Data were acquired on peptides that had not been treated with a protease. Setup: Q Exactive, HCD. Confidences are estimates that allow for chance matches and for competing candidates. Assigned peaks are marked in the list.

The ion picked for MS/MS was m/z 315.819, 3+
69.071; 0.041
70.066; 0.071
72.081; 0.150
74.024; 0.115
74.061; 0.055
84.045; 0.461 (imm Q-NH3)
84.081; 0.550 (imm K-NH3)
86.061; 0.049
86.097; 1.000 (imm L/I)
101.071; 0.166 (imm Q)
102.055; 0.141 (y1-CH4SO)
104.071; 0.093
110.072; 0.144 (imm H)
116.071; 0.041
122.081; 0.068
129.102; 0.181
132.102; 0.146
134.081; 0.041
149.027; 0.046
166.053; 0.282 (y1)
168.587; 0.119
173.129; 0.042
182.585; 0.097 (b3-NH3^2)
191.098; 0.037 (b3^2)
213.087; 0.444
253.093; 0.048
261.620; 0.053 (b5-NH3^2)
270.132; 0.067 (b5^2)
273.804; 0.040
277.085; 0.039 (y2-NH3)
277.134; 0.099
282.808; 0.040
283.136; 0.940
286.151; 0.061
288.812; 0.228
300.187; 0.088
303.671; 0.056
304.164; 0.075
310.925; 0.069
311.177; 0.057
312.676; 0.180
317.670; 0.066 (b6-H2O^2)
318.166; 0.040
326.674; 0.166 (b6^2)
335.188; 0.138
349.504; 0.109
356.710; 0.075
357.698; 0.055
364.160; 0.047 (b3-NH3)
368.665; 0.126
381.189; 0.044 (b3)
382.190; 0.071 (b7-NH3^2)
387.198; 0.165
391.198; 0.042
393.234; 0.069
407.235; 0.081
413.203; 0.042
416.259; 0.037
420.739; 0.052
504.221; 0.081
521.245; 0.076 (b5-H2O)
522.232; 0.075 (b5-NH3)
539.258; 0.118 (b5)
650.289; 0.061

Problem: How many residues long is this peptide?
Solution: Its length is 8 residues.

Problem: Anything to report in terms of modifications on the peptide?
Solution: Yes, report oxidation on M8.

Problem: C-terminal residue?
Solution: That is methionine (M).

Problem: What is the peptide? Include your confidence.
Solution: KDHASIQM[+15.9949], probability 95%

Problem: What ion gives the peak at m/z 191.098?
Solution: m/z 191.098 is assigned as b3^2, that is, the first 3 residues (KDH), charge 2+.

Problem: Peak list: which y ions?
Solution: y1.

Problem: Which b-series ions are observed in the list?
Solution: b3, b5 and b6.

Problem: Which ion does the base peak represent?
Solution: Ion: imm L/I. m/z: 86.097. Corresponds to the immonium ion of leucine or isoleucine.